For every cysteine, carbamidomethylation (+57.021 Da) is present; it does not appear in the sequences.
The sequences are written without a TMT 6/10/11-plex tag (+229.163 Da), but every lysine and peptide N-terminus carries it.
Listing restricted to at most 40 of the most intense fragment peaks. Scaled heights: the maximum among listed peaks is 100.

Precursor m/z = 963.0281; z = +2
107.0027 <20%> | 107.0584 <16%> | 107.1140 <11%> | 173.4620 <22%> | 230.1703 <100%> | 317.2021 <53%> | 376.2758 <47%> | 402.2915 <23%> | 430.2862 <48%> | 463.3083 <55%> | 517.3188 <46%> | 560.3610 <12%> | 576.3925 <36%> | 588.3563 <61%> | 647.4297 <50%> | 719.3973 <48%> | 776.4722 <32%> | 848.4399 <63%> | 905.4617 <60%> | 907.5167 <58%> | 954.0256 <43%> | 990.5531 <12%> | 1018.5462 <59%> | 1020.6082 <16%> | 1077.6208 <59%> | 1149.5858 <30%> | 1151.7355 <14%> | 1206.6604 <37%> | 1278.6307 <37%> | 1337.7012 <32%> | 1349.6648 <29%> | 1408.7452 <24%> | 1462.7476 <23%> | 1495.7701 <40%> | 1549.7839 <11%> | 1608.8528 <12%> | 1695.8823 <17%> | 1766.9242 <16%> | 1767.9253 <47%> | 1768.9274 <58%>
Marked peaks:
- y1 +K, 376.2758
- y2 +S, 463.3083
- y3 +L, 576.3925
- y4 +A, 647.4297
- y5 +E, 776.4722
- y6 +M, 907.5167
- y8 +GI, 1077.6208
- y9 +E, 1206.6604
- y10 +M, 1337.7012
- y11 +A, 1408.7452
- y12 +S, 1495.7701
- y13 +I, 1608.8528
- b1 +S, 317.2021
- b2 +I, 430.2862
- b3 +S, 517.3188
- b4 +A, 588.3563
- b5 +M, 719.3973
- b6 +E, 848.4399
- b7 +G, 905.4617
- b8 +I, 1018.5462
- b9 +M, 1149.5858
- b10 +E, 1278.6307
- b11 +A, 1349.6648
- b12 +L, 1462.7476
- b13 +S, 1549.7839
- a2, 402.2915
- a4, 560.3610
- a8, 990.5531
- p-H2O(2+), 954.0256
- cleaved tag, 230.1703
Interpretation: SISAMEGIMEALSK (confident, 99%)
Formula: C77[13C]8H147N17[15N]2O26S2
Theoretical neutral mass: 1924.0415 Da
Precursor error: +0.1 ppm
Cleavages seen: 13 of 13
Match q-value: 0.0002
Protein: Dynein axonemal heavy chain 17 (DNAH17, Q9UFH2)
Neutral mass: 1924.042 Da

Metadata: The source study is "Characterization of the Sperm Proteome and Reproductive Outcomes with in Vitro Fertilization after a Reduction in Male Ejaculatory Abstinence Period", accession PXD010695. The sample under study is from Homo sapiens. The study asks why semen from a short ejaculatory abstinence gives better sperm quality and IVF outcomes. Normal men gave a semen sample after 3–7 days of abstinence and a second one after 1–3 hours, and sperm proteomes and protein lysine modifications were compared between the two abstinence periods. Conditions of this sample: material: sperm from semen; clinical group: normal. Protease for the digest: trypsin. MS2 spectra: HCD, acquired on Orbitrap Fusion.